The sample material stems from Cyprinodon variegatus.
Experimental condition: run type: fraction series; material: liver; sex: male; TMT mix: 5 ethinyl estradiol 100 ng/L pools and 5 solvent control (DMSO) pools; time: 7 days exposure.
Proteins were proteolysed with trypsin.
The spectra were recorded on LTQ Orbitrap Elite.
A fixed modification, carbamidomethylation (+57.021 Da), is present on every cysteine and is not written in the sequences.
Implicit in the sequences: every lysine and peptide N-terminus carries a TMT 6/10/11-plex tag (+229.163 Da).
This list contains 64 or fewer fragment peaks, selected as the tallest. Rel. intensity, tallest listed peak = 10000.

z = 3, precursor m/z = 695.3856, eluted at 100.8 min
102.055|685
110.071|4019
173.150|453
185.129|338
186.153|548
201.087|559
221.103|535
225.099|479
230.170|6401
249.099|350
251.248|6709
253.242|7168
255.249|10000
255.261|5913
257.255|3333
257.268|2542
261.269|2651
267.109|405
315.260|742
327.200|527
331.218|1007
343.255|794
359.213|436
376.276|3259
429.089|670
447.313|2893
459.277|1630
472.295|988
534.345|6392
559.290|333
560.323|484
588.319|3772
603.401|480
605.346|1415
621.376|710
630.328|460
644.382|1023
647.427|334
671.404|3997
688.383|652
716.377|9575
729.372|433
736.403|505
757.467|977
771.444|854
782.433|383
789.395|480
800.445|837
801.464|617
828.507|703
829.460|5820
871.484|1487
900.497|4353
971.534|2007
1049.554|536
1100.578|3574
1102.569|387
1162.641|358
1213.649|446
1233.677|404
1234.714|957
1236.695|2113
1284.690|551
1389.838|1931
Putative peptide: TQEQLAAELAEHSAK, probability 0.99
PTMs: only the fixed ones | Share of listed intensity explained: 53% | Cleavages seen: 14 of 14 | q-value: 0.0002 | Species: Cyprinodon variegatus | Order not fixed by the main ion series: none
Fragment ions:
376.276  y1+
447.313  y2+
534.345  y3+
671.404  y4+
800.445  y5+
871.484  y6+
331.218  b1+
459.277  b2+
588.319  b3+
716.377  b4+
829.460  b5+
900.497  b6+
971.534  b7+
1100.578  b8+
1284.690  b10+
327.200  y4-H2O++
782.433  y5-H2O+
560.323  a3+
688.383  a4+
801.464  a5+
185.129  int(LA)
201.087  int(AE)
225.099  int(HS)
249.099  int(EH-H2O)
267.109  int(EH)
102.055  immonium E
110.071  immonium H
230.170  cleaved tag